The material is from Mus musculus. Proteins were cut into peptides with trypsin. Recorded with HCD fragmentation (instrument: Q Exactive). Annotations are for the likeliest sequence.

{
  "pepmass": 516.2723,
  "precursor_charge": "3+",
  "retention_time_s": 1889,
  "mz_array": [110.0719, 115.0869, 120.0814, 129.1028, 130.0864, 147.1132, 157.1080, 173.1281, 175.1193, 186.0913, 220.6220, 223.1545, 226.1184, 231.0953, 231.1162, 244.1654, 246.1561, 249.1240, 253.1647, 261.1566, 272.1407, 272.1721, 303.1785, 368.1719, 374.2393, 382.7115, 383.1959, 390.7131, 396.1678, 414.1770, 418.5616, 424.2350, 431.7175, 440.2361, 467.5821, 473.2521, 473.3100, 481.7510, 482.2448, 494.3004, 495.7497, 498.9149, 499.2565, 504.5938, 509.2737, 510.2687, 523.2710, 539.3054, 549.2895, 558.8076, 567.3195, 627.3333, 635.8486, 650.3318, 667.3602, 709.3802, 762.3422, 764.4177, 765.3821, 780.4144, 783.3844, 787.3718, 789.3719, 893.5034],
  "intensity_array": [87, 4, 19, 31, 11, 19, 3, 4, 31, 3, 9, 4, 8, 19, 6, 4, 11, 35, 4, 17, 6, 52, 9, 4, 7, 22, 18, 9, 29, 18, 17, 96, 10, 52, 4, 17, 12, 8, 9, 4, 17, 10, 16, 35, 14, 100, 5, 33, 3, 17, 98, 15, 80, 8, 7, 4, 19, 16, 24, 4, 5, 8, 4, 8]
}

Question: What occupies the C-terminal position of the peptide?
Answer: Arginine, R.

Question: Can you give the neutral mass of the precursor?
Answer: From (m/z − 1.00728) × 3 we get 1545.795 Da.

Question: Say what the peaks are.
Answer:
y1: 175.1193
y2: 303.1785
y3: 440.2361
y3(2+): 220.6220
y4: 539.3054
y5: 667.3602
y6: 764.4177
y6(2+): 382.7115
y9(2+): 567.3195
y10(2+): 635.8486
y10(3+): 424.2350
y11(2+): 709.3802
b3: 414.1770
b6: 783.3844
y1-H2O: 157.1080
y5-NH3: 650.3318
y8-NH3(2+): 509.2737
y9-NH3(2+): 558.8076
y10-NH3(2+): 627.3333
b3-H2O: 396.1678
b6-H2O: 765.3821
b6-H2O(2+): 383.1959
b7-H2O(2+): 431.7175
b8-H2O(2+): 495.7497
a2: 249.1240
precursor-H2O(3+): 510.2687
internal PQ: 226.1184
imm(H): 110.0719
imm(F): 120.0814

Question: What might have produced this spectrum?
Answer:
  EFHVRNPQVHQR	99%